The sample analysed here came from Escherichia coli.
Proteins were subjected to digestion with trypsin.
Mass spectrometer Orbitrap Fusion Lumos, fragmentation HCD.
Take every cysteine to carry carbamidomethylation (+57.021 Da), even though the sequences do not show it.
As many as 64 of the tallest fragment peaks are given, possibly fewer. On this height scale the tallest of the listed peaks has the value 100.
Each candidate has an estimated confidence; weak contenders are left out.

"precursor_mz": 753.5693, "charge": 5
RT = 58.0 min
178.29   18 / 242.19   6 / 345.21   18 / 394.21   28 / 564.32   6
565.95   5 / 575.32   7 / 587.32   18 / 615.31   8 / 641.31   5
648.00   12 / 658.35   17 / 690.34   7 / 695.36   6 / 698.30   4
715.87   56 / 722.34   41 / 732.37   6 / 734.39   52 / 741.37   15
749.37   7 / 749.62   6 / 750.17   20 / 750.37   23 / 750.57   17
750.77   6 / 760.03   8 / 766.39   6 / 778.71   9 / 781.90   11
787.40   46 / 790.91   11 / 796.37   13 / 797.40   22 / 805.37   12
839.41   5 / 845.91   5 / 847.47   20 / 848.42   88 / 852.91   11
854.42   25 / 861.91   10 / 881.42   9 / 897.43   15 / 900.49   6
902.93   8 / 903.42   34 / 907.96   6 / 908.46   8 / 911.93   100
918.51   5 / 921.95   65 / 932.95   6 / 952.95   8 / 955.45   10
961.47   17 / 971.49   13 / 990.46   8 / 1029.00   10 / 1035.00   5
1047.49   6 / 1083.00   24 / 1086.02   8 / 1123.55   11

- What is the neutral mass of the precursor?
  3762.810 Da, calculated as (m/z − 1.00728) × 5.

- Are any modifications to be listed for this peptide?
  No reportable modification.

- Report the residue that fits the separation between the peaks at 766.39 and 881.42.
  For a gap of 115.03, the match is aspartate (D), with residue mass 115.03.

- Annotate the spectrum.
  {"345.21": "y3 +PTK", "575.32": "y5 +VM", "787.40": "y7 +PD", "394.21": "y7^2", "900.49": "y8 +I", "658.35": "y12^2", "715.87": "y13^2 +D", "797.40": "y14^2 +Y", "854.42": "y15^2 +N", "911.93": "y16^2 +D", "961.47": "y17^2 +V", "641.31": "y17^3", "1035.00": "y18^2 +F", "564.32": "b5", "695.36": "b6 +M", "766.39": "b7 +A", "881.42": "b8 +D", "1123.55": "b10 +LE", "741.37": "b13^2 +KET", "790.91": "b14^2 +V", "848.42": "b15^2 +D", "565.95": "b15^3", "921.95": "b16^2 +F", "971.49": "b17^2 +V", "648.00": "b17^3", "1029.00": "b18^2 +D", "1086.02": "b19^2 +N", "778.71": "b20^3 +Y", "955.45": "b25^3", "845.91": "y15-NH3^2", "902.93": "y16-H2O^2", "903.42": "y16-NH3^2", "952.95": "y17-NH3^2", "732.37": "b13-H2O^2", "781.90": "b14-H2O^2", "839.41": "b15-H2O^2", "750.17": "parent-NH3^5", "242.19": "int. KI", "750.37": "parent-NH3^5 13C", "750.57": "parent-NH3^5 13C2", "750.77": "parent-NH3^5 13C3"}

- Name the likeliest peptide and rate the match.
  {"IAHELMADLEKETVDFVDNYDGTEKIPDVMPTK": "99%"}

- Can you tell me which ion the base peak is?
  m/z 911.93 is assigned as y16^2, that is, the last 16 residues (DNYDGTEKIPDVMPTK), charge 2+.